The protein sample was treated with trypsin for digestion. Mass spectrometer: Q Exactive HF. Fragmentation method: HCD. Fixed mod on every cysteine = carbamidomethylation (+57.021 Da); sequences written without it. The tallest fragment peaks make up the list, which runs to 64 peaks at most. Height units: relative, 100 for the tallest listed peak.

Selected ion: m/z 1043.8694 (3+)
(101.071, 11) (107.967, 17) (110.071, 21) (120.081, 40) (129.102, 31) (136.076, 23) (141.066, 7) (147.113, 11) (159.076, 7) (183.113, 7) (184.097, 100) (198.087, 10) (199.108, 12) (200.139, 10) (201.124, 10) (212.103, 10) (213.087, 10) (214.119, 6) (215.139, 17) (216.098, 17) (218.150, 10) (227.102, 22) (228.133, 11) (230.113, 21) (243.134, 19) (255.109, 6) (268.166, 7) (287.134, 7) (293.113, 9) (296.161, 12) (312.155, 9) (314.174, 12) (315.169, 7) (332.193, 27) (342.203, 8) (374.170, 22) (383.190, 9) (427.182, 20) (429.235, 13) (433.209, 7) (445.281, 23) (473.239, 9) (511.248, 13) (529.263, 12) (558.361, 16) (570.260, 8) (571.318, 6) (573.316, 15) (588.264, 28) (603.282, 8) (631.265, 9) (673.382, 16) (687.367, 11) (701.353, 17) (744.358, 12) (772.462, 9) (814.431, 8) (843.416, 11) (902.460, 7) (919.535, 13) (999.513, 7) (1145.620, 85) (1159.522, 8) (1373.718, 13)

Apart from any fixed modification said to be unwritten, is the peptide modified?
Yes, report succinylation on K19.

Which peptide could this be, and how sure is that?
ELASQPDVDGFLVGGASLK[+100.0160]PEFVDIINAK (99%)

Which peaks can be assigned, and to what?
y1 (147.11), y2 (218.15), y3 (332.19), y4 (445.28), y5 (558.36), y6 (673.38), y7 (772.46), y8 (919.54), y10 (1145.62), y10++ (573.32), y11 (1373.72), y11++ (687.37), b2 (243.13), b3 (314.17), b5 (529.26), b11 (1159.52), y1-H2O (129.10), y2-H2O (200.14), y2-NH3 (201.12), y3-NH3 (315.17), y14-NH3++ (814.43), b3-H2O (296.16), b4-H2O (383.19), b5-H2O (511.25), a2 (215.14), internal AS-H2O (141.07), internal AS (159.08), internal SQ-H2O (198.09), internal PE-CO (199.11), internal PD (213.09), internal VGG (214.12), internal SQ (216.10), internal PE (227.10), internal IN (228.13), internal ASQ (287.13), internal PDV (312.16), internal LK[+100.0160] (342.20), internal PEF (374.17), internal PDVD (427.18), internal SLK[+100.0160] (429.24), internal DGFL (433.21), internal PEFV (473.24), internal PEFVD (588.26), internal PEFVDI (701.35), imm(Q) (101.07), imm(F) (120.08)

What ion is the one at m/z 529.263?
The signal at m/z 529.263 is annotated b5: the first 5 residues (ELASQ), charge 1+.

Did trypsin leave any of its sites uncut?
No missed cleavages.